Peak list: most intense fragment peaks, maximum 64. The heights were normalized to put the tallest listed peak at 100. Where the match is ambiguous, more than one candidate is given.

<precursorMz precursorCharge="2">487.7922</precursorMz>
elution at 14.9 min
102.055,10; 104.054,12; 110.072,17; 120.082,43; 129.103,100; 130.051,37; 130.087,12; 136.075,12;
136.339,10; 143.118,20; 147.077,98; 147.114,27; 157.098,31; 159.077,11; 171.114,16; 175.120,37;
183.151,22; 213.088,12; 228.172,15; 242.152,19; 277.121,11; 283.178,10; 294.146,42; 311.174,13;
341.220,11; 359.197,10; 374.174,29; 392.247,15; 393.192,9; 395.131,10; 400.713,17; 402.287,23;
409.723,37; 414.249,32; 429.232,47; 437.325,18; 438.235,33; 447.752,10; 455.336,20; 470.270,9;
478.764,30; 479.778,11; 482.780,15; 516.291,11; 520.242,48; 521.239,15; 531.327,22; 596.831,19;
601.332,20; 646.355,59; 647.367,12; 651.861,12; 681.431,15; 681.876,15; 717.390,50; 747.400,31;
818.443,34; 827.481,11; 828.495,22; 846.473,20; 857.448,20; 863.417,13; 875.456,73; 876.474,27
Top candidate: KVKVPEFQ
Reliability: very strong
Mods: none | Monoisotopic mass: 973.5597 Da | Mass error: +10.4 ppm | Intensity explained: 30% | Backbone bonds with an ion: 5 of 7 | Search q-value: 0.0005
Labelled peaks:
102.055,10 (immonium E); 104.054,12 (?); 110.072,17 (?); 120.082,43 (immonium F); 129.103,100 (?); 130.051,37 (y1-NH3); 130.087,12 (?); 136.075,12 (?);
136.339,10 (?); 143.118,20 (?); 147.077,98 (y1); 147.114,27 (?); 157.098,31 (?); 159.077,11 (?); 171.114,16 (?); 175.120,37 (?);
183.151,22 (?); 213.088,12 (?); 228.172,15 (b2); 242.152,19 (?); 277.121,11 (y2-NH3); 283.178,10 (?); 294.146,42 (y2); 311.174,13 (?);
341.220,11 (b6²⁺); 359.197,10 (?); 374.174,29 (PEF internal); 392.247,15 (?); 393.192,9 (?); 395.131,10 (?); 400.713,17 (?); 402.287,23 (?);
409.723,37 (?); 414.249,32 (?); 429.232,47 (?); 437.325,18 (b4-H2O); 438.235,33 (?); 447.752,10 (?); 455.336,20 (b4); 470.270,9 (?);
478.764,30 (?); 479.778,11 (?); 482.780,15 (?); 516.291,11 (?); 520.242,48 (y4); 521.239,15 (?); 531.327,22 (?); 596.831,19 (?);
601.332,20 (?); 646.355,59 (?); 647.367,12 (?); 651.861,12 (?); 681.431,15 (b6); 681.876,15 (?); 717.390,50 (?); 747.400,31 (y6);
818.443,34 (?); 827.481,11 (?); 828.495,22 (b7); 846.473,20 (y7); 857.448,20 (?); 863.417,13 (?); 875.456,73 (?); 876.474,27 (?)

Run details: Sample details: material: cells; genotype: wild type; treatment: electron donor: ethanol; dose: 20 mM; medium: sulfate basal medium with cobalt and vitamin B12; time: mid-exponential phase. The digest was prepared with trypsin. MS/MS on Orbitrap Exploris 480, fragmentation by HCD.